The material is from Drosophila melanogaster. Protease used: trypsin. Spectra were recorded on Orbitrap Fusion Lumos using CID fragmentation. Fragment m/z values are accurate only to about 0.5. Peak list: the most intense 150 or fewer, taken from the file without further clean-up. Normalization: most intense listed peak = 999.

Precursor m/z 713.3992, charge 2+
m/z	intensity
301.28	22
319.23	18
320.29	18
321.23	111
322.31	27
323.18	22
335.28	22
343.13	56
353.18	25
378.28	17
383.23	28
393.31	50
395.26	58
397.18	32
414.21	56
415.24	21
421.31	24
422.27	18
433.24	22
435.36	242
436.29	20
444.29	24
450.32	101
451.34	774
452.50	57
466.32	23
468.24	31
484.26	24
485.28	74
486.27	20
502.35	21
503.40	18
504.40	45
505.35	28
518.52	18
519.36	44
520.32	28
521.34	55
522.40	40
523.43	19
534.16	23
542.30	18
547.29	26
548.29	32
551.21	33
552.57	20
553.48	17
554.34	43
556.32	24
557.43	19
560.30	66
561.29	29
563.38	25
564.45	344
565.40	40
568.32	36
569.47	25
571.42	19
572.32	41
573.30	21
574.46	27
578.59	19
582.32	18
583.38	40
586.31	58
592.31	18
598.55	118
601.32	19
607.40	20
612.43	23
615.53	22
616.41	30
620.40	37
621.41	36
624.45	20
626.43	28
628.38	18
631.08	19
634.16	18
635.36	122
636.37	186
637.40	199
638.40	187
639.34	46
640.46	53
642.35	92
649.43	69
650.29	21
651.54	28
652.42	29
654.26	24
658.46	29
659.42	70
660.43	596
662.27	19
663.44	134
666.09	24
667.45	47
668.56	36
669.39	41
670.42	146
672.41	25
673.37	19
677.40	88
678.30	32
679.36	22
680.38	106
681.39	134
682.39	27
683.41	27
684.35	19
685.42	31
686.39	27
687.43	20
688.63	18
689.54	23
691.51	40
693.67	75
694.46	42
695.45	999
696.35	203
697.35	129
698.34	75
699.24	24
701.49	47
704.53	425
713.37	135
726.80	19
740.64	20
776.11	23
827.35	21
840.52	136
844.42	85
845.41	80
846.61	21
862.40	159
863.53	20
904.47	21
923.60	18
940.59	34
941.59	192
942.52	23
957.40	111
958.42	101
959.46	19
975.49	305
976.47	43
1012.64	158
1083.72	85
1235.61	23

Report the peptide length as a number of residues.
The peptide has 10 residues.

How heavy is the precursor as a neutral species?
1424.784 Da [(m/z − 1.00728) × 2].

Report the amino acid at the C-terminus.
Lysine [K].

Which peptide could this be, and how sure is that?
NDLAATEFLK(+304.21)
Assignment confidence: firm

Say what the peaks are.
y1 = 451.34; y2 = 564.45; y4 = 840.52; y5 = 941.59; y6 = 1012.64; y7 = 1083.72; b3 = 343.13; b4 = 414.21; b5 = 485.28; b6 = 586.31; b8 = 862.40; b9 = 975.49; b4-NH3 = 397.18; b5-NH3 = 468.24; b6-H2O = 568.32; b8-H2O = 844.42; b9-H2O = 957.40; prec-H2O^2 = 704.53; b4 13C = 415.24; y1 13C = 452.50; b5 13C = 486.27; y2 13C = 565.40; b8 13C = 863.53; y5 13C = 942.52; b9 13C = 976.47

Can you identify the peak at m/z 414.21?
Peak m/z 414.21 -> b4: the first 4 residues (NDLA), charge 1+.

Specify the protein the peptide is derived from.
Putative rRNA methyltransferase (dSpb1, Q9VXK5), residues 253 to 262.

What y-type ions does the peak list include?
y1, y2, y4, y5, y6 and y7.

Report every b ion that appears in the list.
b3, b4, b5, b6, b8 and b9.